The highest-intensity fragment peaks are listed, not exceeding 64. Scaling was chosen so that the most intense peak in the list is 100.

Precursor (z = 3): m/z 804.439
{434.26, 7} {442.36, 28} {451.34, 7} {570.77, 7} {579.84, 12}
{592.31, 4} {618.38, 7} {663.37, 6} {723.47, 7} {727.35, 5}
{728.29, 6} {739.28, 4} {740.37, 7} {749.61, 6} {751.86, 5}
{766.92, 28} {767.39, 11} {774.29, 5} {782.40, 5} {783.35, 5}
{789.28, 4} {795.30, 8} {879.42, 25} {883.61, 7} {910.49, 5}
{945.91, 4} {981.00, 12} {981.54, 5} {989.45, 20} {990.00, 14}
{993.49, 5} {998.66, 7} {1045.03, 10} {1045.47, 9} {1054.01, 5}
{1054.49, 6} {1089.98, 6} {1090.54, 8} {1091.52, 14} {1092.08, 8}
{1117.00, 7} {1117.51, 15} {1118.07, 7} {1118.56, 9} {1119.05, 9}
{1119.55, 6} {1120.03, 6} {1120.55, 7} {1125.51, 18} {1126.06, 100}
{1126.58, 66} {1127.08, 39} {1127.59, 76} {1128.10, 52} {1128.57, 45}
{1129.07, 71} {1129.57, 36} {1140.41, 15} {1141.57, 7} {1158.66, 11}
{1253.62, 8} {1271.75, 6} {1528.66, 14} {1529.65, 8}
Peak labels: 451.34 = y1 +K(+304.21), 883.61 = y2 +K(+304.21), 442.36 = y2(2+), 998.66 = y3 +D, 1158.66 = y4 +C(+57.02), 579.84 = y4(2+), 1271.75 = y5 +I, 766.92 = y7(2+) +NF, 910.49 = y10(2+) +ATD, 945.91 = y11(2+) +A, 989.45 = y12(2+) +S, 592.31 = b3 +(+304.21)-ESA, 663.37 = b4 +A, 879.42 = b6 +TD, 993.49 = b7 +N, 1140.41 = b8 +F, 1253.62 = b9 +I, 1528.66 = b11 +C(+57.02)D, 618.38 = b9-H2O(2+), 1529.65 = b11+i
Peptide candidates:
1. (+304.21)-ESAATDNFIC(+57.02)DK(+304.21)K(+304.21) 99%
Calculated monoisotopic mass: 2410.2984 Da
Explained intensity: 23%
Bonds covered: 11 of 12
From protein: Oligopeptide ABC transporter, periplasmic oligopeptide-binding protein OppA (KY5_5861c, A0A291QGP2)
Protein's organism: Streptomyces formicae
Observed mass: 2410.295 Da
Order not fixed by the main ion series: T5-D6

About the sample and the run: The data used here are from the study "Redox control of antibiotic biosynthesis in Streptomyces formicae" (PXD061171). Origin (species): Streptomyces formicae. Experimental condition: material: whole-cell biomass; medium: SFM agar; time: 5 days growth. Digest: trypsin. Instrument used: Orbitrap Eclipse. Fragmentation used: CID. Fragment tolerance: 0.5 m/z.